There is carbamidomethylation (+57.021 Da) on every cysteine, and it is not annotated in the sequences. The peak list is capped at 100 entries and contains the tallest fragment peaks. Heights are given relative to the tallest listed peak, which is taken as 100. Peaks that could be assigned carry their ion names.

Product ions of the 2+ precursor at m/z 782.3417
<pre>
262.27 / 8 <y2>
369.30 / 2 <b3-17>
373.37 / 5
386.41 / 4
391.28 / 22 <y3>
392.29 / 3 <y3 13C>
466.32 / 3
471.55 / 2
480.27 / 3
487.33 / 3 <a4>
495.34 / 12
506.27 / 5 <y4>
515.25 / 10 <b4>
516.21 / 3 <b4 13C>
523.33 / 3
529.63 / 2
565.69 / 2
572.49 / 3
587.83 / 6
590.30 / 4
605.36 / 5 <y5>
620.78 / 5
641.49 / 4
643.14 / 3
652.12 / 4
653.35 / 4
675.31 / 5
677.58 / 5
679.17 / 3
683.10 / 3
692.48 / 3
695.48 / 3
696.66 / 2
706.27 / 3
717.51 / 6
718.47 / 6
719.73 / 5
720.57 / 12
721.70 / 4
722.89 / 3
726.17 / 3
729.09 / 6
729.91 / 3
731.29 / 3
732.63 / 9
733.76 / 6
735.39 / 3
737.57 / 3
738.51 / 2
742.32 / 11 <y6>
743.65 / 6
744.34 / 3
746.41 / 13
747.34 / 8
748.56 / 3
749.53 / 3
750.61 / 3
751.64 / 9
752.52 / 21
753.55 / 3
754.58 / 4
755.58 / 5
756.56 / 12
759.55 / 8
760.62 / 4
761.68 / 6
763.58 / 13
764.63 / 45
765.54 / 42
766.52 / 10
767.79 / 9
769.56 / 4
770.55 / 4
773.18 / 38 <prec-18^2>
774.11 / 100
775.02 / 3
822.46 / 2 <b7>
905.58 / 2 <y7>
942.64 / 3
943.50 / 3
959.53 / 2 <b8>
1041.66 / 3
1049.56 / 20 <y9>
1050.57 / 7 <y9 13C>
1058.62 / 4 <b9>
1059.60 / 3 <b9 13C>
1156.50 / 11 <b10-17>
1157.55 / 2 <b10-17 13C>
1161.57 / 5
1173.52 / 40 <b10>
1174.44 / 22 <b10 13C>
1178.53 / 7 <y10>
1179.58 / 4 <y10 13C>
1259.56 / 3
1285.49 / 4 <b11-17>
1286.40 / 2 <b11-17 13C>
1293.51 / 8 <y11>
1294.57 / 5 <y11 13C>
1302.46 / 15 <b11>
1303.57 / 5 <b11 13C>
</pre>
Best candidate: NRDEGSYHVDESR
Confidence: near certain
PTMs: none
Precursor mass error: -1.4 ppm
Matched intensity: 34%
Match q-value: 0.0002
Source protein: Neurexin-1 (Nrxn1, Q9CS84)
Protein positions: 1464-1476
Taxon: Mus musculus
Order not fixed by the main ion series: N1-R2, G5-S6, S12-R13

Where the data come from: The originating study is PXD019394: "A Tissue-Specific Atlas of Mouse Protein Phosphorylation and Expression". Species: Mus musculus. Recorded for this sample: run type: fraction series; material: brain; extract: whole proteome, in-gel tryptic digest; fraction: 11. Proteins were cut into peptides with trypsin. Mass spectrometer LTQ Orbitrap, fragmentation CID. The fragment scans are low resolution (about ±0.5 m/z).